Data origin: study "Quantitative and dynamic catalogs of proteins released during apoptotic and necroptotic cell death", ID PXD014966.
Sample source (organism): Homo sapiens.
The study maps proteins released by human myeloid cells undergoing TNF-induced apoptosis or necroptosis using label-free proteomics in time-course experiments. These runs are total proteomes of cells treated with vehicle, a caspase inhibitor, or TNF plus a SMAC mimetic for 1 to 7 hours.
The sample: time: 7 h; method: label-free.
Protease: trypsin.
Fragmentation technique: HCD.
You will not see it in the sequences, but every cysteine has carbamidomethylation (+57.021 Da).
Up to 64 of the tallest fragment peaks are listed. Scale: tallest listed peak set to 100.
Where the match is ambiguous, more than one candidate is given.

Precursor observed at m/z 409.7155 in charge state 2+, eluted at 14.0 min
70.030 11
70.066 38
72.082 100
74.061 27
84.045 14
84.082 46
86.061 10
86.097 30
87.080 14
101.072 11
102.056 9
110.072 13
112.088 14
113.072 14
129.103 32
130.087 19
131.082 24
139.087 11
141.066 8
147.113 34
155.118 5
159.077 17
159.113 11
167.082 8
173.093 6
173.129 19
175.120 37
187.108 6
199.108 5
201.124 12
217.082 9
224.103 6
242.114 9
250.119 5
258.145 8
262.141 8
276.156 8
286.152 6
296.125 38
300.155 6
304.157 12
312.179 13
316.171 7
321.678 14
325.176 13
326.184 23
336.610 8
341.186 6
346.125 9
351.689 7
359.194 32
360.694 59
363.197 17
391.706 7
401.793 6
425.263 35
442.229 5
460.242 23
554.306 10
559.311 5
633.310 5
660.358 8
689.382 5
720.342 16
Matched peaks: imm P (70.07); imm V (72.08); imm T (74.06); imm K-NH3 (84.08); y1-H2O (129.10); y1-NH3 (130.09); a2 (131.08); b2-H2O (141.07); y1 (147.11); b2 (159.08); b3-H2O (242.11); y2 (262.14); y6-H2O++ (321.68); b4-H2O (341.19); b4 (359.19); b5-H2O (442.23); b5 (460.24); y5 (559.31); y6 (660.36)
Best match: GTTVTPDK
Conf.: 99%
Mods: none
Molecular formula: C34H59N9O14
Theoretical neutral mass: 817.4181 Da
Matched intensity: 43%
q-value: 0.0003
Protein: Proteasomal ubiquitin receptor ADRM1 (ADRM1, Q16186)
Observed mass: 817.416 Da